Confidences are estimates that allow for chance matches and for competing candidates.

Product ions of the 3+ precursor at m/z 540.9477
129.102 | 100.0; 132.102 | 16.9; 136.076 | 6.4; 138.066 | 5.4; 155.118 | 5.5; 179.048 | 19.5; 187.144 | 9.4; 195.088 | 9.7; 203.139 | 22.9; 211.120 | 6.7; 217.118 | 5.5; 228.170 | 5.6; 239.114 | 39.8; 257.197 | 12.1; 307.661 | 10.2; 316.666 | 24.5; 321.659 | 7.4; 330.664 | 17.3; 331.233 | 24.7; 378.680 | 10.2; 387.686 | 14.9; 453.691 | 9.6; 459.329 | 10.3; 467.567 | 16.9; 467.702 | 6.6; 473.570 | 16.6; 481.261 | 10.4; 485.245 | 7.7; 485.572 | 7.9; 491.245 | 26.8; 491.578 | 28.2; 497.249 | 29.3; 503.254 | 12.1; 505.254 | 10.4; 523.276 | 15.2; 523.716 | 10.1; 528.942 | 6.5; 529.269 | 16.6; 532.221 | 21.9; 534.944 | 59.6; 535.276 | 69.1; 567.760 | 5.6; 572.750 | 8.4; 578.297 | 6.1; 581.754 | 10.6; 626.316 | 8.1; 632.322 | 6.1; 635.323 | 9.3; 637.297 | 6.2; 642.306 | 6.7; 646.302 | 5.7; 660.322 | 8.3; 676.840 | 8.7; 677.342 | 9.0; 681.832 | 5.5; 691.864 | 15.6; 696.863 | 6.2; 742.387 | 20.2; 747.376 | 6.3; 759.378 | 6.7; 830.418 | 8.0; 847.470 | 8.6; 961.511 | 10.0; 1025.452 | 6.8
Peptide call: HTINGHNC(+57.02)EVKKAL 0.99
Theoretical neutral mass: 1619.8202 Da
Mass error: +0.7 ppm
Intensity explained: 52%
Bond coverage: 12 of 13
Neutral mass: 1619.821 Da
Order not shown by the fragments: G5-H6
Matched peaks: 132.102 (y1); 195.088 (int GH); 203.139 (y2); 211.120 (a2); 228.170 (int VK); 239.114 (b2); 257.197 (int KK); 321.659 (b6-H2O++); 330.664 (b6++); 331.233 (y3); 378.680 (b7-H2O++); 387.686 (b7++); 459.329 (y4); 467.702 (b8++); 481.261 (y8++); 505.254 (b5-H2O); 532.221 (b9++); 534.944 (parent-H2O+++); 535.276 (parent-NH3+++); 572.750 (b10-H2O++); 578.297 (y10++); 581.754 (b10++); 626.316 (y11-H2O++); 632.322 (a6); 635.323 (y11++); 642.306 (b6-H2O); 660.322 (b6); 691.864 (y12++); 742.387 (y13++); 847.470 (y7); 961.511 (y8)

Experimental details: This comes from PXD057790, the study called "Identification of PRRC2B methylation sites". The sample under study is from Homo sapiens. The sample: strain: HEK 293T; extract: chymotrypsin digest. Protein cleavage by chymotrypsin. Fragmentation: HCD; instrument: Q Exactive.